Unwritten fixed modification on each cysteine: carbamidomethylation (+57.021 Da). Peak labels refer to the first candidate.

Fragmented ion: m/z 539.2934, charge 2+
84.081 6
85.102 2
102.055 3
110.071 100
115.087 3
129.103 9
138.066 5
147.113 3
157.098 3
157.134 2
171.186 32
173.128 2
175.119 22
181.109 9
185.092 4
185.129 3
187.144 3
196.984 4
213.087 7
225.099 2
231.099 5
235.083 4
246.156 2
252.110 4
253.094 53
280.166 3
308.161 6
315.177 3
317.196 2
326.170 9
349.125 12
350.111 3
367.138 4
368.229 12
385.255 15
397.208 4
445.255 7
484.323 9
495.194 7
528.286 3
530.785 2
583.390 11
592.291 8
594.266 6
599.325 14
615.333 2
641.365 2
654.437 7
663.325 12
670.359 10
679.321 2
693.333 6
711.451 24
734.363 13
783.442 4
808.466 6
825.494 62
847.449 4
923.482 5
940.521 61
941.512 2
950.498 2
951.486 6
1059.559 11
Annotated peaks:
110.071 → imm H
175.119 → y1
225.099 → a2
235.083 → b2-H2O
253.094 → b2
349.125 → b3-H2O
350.111 → b3-NH3
367.138 → b3
368.229 → y3-NH3
385.255 → y3
484.323 → y4
495.194 → b5
530.785 → precursor-NH3++
583.390 → y5
594.266 → b6
654.437 → y6
693.333 → b7
711.451 → y7
808.466 → y8-NH3
825.494 → y8
923.482 → y9-NH3
940.521 → y9
Candidate sequences:
- HDNGAVVPLR, 99%
PTMs: none; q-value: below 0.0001; Protein's organism: Sordaria macrospora; Order not fixed by the main ion series: P8-L9
Likely also present: ETLAAM[Oxidation]QAAR (2+), giving b2 231.099, y2 246.156, y3 317.196, y4 445.255, y5 592.291, y6 663.325, y7 734.363, y8 847.449

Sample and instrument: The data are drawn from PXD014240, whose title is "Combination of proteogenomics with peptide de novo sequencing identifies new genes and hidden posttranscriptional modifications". Organism of origin: Sordaria macrospora. Conditions of this sample: strain: R19027 (wild type); genotype: wild type; genome: PRJNA391581; material: mycelium; time: 7 days; medium: BMM liquid medium; method: trypsin digestion, pH 8. Protease used: trypsin.